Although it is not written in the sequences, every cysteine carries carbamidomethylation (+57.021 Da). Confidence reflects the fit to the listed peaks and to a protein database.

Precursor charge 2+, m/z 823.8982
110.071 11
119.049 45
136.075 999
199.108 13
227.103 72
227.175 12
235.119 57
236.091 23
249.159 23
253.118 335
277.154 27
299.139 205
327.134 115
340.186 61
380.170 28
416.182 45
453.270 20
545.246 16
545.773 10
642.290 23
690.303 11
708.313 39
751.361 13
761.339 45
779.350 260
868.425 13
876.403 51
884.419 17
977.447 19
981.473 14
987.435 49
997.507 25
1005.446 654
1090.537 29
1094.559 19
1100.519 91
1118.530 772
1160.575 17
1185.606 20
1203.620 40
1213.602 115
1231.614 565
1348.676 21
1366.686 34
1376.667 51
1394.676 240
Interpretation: HPYFYAPELLYYA [99%]
Molecular formula: C84H107N15O20; Matched intensity: 96%; Measured neutral mass: 1645.782 Da; Stretches of unproven order: H1-P2, Y3-F4, Y12-A13
Peak assignments:
ion	m/z
imm(H)	110.07
imm(Y)	136.08
int(PE-CO)	199.11
int(PE)	227.10
int(LL)	227.18
b2	235.12
int(LY-CO)	249.16
y2	253.12
int(LY)	277.15
int(YY-CO)	299.14
int(YY)	327.13
int(PEL)	340.19
b3-H2O	380.17
y3	416.18
int(PELL)	453.27
b4	545.25
int(PYFYA)	642.29
b5-H2O	690.30
b5	708.31
b6-H2O	761.34
b6	779.35
b7	876.40
a8	977.45
b8-H2O	987.44
b8	1005.45
a9	1090.54
b9-H2O	1100.52
b9	1118.53
a10	1203.62
b10-H2O	1213.60
b10	1231.61
a11	1366.69
b11-H2O	1376.67
b11	1394.68

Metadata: The sample was sourced from Homo sapiens. Sample details: strain: HEK293T; material: cell lysate immunoprecipitate; genotype: overexpression of tagged ZMYND8, ubiquitin and SPOP. Protein digestion was performed with trypsin. What were the spectra measured on? LTQ Orbitrap Elite. Where isotope peaks gave a fragment's charge, it was converted to its singly charged m/z.